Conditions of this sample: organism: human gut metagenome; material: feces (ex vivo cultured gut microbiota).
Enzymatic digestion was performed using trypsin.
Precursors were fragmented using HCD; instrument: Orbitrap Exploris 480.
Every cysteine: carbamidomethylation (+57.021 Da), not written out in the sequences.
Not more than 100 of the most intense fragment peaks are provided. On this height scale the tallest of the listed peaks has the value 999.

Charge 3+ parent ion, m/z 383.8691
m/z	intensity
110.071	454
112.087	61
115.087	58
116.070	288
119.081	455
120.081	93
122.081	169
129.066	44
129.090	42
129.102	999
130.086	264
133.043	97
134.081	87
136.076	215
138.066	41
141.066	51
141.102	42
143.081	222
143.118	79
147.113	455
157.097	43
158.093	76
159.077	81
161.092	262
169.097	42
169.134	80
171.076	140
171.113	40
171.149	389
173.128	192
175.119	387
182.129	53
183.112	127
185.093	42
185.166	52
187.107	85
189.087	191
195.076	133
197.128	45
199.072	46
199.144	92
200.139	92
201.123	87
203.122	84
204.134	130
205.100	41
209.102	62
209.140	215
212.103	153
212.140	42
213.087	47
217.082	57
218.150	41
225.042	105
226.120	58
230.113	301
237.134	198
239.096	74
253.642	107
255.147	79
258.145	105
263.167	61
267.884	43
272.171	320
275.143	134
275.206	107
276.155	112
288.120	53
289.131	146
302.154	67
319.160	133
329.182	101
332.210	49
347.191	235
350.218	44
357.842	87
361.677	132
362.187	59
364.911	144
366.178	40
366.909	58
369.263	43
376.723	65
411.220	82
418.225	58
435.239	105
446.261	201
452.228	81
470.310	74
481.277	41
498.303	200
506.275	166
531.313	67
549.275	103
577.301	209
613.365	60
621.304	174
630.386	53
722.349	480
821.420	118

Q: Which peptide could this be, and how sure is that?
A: TQVVTDACKK 99%

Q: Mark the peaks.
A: 129.102 (y1-H2O) | 722.349 (y6) | 147.113 (y1) | 230.113 (b2) | 130.086 (y1-NH3) | 621.304 (y5) | 506.275 (y4) | 212.103 (b2-H2O) | 361.677 (y6 2+) | 821.420 (y7) | 253.642 (y4 2+) | 275.206 (y2) | 435.239 (y3) | 329.182 (b3) | 133.043 (C(cam) immonium) | 452.228 (y8-NH3 2+) | 302.154 (y5-H2O 2+) | 288.120 (int TDA) | 213.087 (b2-NH3)